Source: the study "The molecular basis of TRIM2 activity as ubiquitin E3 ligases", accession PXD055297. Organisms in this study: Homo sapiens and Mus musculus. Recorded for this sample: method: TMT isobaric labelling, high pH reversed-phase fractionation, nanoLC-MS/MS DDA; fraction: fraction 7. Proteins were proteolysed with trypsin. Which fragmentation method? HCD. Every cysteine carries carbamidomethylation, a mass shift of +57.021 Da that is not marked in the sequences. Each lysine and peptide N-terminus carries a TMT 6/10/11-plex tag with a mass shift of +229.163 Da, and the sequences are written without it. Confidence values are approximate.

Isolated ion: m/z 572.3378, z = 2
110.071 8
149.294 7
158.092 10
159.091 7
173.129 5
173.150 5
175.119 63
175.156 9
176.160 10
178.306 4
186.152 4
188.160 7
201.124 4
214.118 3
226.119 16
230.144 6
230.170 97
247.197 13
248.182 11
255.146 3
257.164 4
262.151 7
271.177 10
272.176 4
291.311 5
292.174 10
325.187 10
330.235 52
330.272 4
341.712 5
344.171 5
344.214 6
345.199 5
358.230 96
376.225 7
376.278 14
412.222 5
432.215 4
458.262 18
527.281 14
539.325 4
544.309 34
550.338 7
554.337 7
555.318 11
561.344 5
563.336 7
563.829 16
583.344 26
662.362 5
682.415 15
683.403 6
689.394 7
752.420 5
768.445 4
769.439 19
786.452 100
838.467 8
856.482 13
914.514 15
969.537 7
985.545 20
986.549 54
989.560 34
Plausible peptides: {"QPQVSSLR": 0.99}
Mods: only the fixed ones; Mass error: -0.0 ppm; Bond coverage: 7 of 7; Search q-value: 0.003; Taxon: Mus musculus; Precursor neutral mass: 1142.661 Da
Matched peaks:
110.071 8 unknown
149.294 7 unknown
158.092 10 y1-NH3
159.091 7 unknown
173.129 5 int SL-CO
173.150 5 unknown
175.119 63 y1
175.156 9 unknown
176.160 10 unknown
178.306 4 unknown
186.152 4 unknown
188.160 7 unknown
201.124 4 int SL
214.118 3 unknown
226.119 16 int PQ
230.144 6 unknown
230.170 97 whole tag
247.197 13 unknown
248.182 11 unknown
255.146 3 unknown
257.164 4 unknown
262.151 7 unknown
271.177 10 y2-NH3
272.176 4 unknown
291.311 5 unknown
292.174 10 unknown
325.187 10 int PQV
330.235 52 a1
330.272 4 unknown
341.712 5 unknown
344.171 5 unknown
344.214 6 unknown
345.199 5 y6^2+
358.230 96 b1
376.225 7 unknown
376.278 14 unknown
412.222 5 int PQVS
432.215 4 unknown
458.262 18 unknown
527.281 14 unknown
539.325 4 unknown
544.309 34 y5-NH3
550.338 7 unknown
554.337 7 unknown
555.318 11 unknown
561.344 5 y5
563.336 7 p-H2O^2+
563.829 16 p-NH3^2+
583.344 26 b3
662.362 5 unknown
682.415 15 b4
683.403 6 unknown
689.394 7 y6
752.420 5 b5-NH3
768.445 4 y7-H2O
769.439 19 b5
786.452 100 y7
838.467 8 b6-H2O
856.482 13 b6
914.514 15 unknown
969.537 7 unknown
985.545 20 unknown
986.549 54 unknown
989.560 34 unknown